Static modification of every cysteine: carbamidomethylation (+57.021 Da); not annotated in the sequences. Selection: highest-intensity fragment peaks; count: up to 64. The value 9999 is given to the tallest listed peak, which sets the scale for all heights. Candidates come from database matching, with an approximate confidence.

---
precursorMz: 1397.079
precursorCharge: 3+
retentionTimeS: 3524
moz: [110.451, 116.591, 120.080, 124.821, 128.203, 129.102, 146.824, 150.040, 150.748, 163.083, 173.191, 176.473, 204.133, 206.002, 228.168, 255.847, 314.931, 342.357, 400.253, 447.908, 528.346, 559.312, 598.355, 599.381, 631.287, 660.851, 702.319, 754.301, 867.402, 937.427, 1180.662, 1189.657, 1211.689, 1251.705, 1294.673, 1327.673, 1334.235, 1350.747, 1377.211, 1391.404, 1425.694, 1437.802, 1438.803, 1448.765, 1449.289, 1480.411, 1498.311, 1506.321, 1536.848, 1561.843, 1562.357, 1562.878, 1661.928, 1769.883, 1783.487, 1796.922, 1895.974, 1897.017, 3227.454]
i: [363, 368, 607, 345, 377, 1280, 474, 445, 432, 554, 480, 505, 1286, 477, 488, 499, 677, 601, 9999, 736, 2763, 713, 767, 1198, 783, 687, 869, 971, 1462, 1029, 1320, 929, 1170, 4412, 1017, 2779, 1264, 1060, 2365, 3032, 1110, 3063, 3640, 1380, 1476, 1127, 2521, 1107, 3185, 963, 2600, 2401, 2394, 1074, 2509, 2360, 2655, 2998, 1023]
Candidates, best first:
- AFSTSMEISIKVMVQDMLTGIEKLVSVAFSTFVAKPVGK (90%)
Modifications: none | Calculated mass: 4188.2288 Da | Matched intensity: 54% | Bonds covered: 15 of 38 | Order not shown by the fragments: A1-E7, S9-I10, K11-V12, V14-D16, M17-L24, F29-V33, P36-V37, G38-K39
Annotation: y2 (204.133) | y4 (400.253) | y5 (528.346) | y6 (599.381) | y11 (1180.662) | y12 (1251.705) | y13 (1350.747) | y14 (1437.802) | y15 (1536.848) | y23^2 (1211.689) | y29^2 (1561.843) | y31^2 (1661.928) | b7 (754.301) | b8 (867.402) | b12 (1294.673) | b13 (1425.694) | y1-H2O (129.102) | precursor-NH3^3 (1391.404) | int(KV) (228.168) | imm(F) (120.080) | y14 13C (1438.803) | y29^2 13C (1562.357)

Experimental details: Organism: Homo sapiens. Enzymatic digestion was performed using trypsin. Precursor fragmentation: HCD.